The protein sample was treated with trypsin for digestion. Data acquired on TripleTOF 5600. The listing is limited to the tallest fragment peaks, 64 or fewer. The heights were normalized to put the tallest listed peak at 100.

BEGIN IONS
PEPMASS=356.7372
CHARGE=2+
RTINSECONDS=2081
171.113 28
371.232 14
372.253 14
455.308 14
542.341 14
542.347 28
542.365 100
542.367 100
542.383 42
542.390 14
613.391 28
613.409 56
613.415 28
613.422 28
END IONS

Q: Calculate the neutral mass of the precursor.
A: 711.460 Da, from (m/z − 1.00728) × 2.

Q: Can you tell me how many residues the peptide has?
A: 7 residues long.

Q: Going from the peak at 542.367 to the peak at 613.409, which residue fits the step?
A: The spacing comes out at 71.042. That corresponds to alanine (A), residue mass 71.037.

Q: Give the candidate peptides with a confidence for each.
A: VAGLKPK - 90%

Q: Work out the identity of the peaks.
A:
171.113,b2
372.253,y3
542.367,y5
613.409,y6

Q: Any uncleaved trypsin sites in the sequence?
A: Missed sites: 0.

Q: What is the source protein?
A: Peptidase C1A papain C-terminal domain-containing protein (CHLRE_17g697300v5, A0A2K3CNP0), residues 1261 to 1267 (not unique: other genes encoding it, 2).

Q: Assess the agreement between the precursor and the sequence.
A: Theoretical m/z 356.7394; mass error -6.3 ppm.

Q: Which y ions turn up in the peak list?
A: y3, y5 and y6.